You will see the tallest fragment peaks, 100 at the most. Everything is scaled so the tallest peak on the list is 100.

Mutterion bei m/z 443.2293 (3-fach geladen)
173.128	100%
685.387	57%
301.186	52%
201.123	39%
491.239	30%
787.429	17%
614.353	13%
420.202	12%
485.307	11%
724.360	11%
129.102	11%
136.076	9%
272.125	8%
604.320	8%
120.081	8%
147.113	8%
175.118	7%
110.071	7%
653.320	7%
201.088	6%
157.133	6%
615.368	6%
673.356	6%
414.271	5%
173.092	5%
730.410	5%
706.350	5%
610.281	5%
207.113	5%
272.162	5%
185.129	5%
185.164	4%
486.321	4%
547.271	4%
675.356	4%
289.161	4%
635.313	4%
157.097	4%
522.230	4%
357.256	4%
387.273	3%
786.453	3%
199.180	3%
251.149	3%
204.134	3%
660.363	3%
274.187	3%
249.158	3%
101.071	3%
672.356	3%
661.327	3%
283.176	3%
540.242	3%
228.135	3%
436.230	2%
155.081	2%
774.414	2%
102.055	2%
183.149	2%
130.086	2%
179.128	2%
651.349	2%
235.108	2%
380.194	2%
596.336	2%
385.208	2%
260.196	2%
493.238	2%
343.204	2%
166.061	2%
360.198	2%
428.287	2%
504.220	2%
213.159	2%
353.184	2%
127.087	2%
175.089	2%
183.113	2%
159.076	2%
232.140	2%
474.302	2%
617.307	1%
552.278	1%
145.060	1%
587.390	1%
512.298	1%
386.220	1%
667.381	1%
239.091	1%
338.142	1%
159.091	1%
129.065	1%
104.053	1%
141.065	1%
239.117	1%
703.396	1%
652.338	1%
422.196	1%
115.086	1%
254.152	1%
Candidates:
1. EAHTTLAIAMNR, confident, 99%
Precursor mass error: -4.0 ppm
Matched intensity: 19%
Measured neutral mass: 1326.666 Da
Order taken from the database: E1-A2
Peak assignments:
m/z 102.055: a1
m/z 104.053: imm(M)
m/z 110.071: imm(H)
m/z 173.092: a2
m/z 175.118: y1
m/z 201.088: b2
m/z 289.161: y2
m/z 338.142: b3
m/z 420.202: y3
m/z 491.239: y4
m/z 522.230: b5-H2O
m/z 540.242: b5
m/z 604.320: y5
m/z 635.313: b6-H2O
m/z 653.320: b6
m/z 675.356: y6
m/z 706.350: b7-H2O
m/z 724.360: b7
Probably mixed in: SLAEALPGK (2+, m/z 443.26): y1 147.113, b2 201.123, y2 204.134, b3 272.162, y3 301.186, y4 414.271, y5 485.307, y6 614.353, y7 685.387

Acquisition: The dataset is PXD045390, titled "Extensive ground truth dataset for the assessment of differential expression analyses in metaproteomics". Digested with trypsin. Acquired on Orbitrap Exploris 480 with HCD.